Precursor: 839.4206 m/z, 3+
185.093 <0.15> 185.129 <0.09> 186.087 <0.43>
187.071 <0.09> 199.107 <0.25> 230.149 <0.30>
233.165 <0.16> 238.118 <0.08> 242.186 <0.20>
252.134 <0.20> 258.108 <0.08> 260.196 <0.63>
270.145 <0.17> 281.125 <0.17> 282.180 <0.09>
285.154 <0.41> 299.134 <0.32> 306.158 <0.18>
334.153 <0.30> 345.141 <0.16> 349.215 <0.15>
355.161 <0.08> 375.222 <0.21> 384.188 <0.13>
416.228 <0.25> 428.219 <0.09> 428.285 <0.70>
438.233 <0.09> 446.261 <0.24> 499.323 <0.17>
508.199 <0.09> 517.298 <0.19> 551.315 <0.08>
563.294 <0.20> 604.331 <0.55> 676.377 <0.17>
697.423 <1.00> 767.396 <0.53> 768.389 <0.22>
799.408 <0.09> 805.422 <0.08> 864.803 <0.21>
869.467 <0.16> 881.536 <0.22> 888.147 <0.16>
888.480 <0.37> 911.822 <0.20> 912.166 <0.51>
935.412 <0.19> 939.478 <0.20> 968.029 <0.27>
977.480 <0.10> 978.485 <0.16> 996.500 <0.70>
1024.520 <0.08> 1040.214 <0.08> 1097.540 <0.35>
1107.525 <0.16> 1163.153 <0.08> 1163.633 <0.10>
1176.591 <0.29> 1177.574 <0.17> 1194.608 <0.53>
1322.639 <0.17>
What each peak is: 260.196 (y2 +LK), 375.222 (y3 +D), 446.261 (y4 +A), 517.298 (y5 +A), 604.331 (y6 +S), 767.396 (y7 +Y), 939.478 (y9 +TA), 996.500 (y10 +G), 1097.540 (y11 +T), 1194.608 (y12 +P), 977.480 (y19++), 230.149 (b2 +TK), 416.228 (b3 +W), 563.294 (b4 +F), 676.377 (b5 +I), 1024.520 (b8 +FNS), 1322.639 (b11 +PSN), 242.186 (y2-H2O), 978.485 (y10-H2O), 1176.591 (y12-H2O), 1177.574 (y12-NH3), 258.108 (internal-AAD), 281.125 (internal-NSP-H2O), 299.134 (internal-NSP), 345.141 (internal-SAAD)
First choice: TKWFIFNSPSNPTGTAYSAADLK
Posterior probability: 0.99
Modified residues: none
Molecular formula: C116H170N28O35
Calculated monoisotopic mass: 2515.2383 Da
Mass error: +0.6 ppm

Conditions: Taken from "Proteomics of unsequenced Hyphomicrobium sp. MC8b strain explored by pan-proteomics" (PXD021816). The origin of the sample is Hyphomicrobium sp. MC8b. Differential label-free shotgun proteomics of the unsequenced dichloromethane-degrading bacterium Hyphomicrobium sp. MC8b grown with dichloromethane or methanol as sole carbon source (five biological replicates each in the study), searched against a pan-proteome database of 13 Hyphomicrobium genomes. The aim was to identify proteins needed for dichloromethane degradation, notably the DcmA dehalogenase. Sample details: strain: MC8b; material: cells; medium: mineral minimal medium; time: exponential phase; genome: PRJEB40967. Protein digestion was performed with trypsin. MS used: Q Exactive HF.